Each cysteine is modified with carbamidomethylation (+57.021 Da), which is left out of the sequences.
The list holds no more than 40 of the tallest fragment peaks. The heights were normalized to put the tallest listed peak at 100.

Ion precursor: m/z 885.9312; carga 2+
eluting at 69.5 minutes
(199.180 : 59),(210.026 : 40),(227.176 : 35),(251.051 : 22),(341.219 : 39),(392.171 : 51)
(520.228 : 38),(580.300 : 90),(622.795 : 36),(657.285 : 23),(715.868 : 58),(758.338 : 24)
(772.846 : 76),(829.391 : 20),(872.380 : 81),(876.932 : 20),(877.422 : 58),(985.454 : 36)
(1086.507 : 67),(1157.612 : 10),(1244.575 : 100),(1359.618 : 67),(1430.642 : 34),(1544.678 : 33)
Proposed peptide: ILNADGTTLNTHQGCR
Confidence in the match: 0.99
Runners-up: none
Matched intensity: 80%; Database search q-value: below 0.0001; Protein's organism: Pseudomonas putida; Measured neutral mass: 1769.848 Da; Stretches of unproven order: G6-T7, G14-R16
Peaks accounted for: 199.180 [a2], 227.176 [b2], 341.219 [b3], 392.171 [y3], 520.228 [y4], 622.795 [y11^2+], 657.285 [y5], 758.338 [y6], 772.846 [y14^2+], 829.391 [y15^2+], 872.380 [y7], 876.932 [p-H2O^2+], 877.422 [p-NH3^2+], 985.454 [y8], 1086.507 [y9], 1244.575 [y11], 1359.618 [y12], 1430.642 [y13], 1544.678 [y14]

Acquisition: This sample is of Pseudomonas putida KT2440 origin. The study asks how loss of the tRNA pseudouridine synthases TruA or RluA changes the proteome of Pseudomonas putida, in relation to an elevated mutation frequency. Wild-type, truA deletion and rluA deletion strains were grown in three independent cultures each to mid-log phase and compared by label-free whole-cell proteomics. Sample conditions: strain: PaW85 (KT2440 isogenic); material: whole cells; genotype: truA deletion; medium: M9 glucose + casamino acids; time: mid-log phase. The digesting enzyme was trypsin. The experiment used LTQ Orbitrap XL as its mass spectrometer.